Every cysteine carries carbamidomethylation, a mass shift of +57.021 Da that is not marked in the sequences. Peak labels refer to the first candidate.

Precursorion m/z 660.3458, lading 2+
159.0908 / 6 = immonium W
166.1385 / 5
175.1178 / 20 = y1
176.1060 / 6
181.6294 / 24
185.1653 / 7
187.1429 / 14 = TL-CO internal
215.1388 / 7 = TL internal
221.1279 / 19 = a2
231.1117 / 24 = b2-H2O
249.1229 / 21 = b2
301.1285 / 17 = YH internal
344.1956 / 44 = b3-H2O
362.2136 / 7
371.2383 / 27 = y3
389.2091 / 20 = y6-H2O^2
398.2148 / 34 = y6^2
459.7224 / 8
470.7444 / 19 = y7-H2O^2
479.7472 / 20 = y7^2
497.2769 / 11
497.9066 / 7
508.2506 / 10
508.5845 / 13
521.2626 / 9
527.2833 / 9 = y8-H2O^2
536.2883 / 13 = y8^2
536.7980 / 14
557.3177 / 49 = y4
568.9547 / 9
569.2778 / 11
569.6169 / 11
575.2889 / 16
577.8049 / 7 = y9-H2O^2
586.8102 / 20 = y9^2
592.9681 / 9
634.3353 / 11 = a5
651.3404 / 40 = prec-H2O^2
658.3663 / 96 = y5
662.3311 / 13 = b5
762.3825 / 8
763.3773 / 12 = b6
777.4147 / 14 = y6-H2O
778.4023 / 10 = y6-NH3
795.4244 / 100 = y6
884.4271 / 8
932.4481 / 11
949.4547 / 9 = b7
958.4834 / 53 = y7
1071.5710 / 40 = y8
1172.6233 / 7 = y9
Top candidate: FTLYHTWPVR (prob. 0.99)
PTMs: none | Mass error: -3.9 ppm | Cleavages seen: 8 of 9 | Source protein: V-type proton ATPase catalytic subunit A (VMA1, P17255) | Organism: Saccharomyces cerevisiae | Neutral mass: 1318.677 Da | Peptide ends: one end was not made by the enzyme

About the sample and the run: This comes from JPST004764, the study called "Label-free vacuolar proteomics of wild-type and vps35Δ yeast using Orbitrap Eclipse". Derived from Saccharomyces cerevisiae. Experimental condition: strain: BY4741; material: isolated vacuoles; genotype: wild type; time: stationary phase. The digesting enzyme was trypsin. Spectra were acquired by HCD fragmentation; the instrument was Orbitrap Eclipse.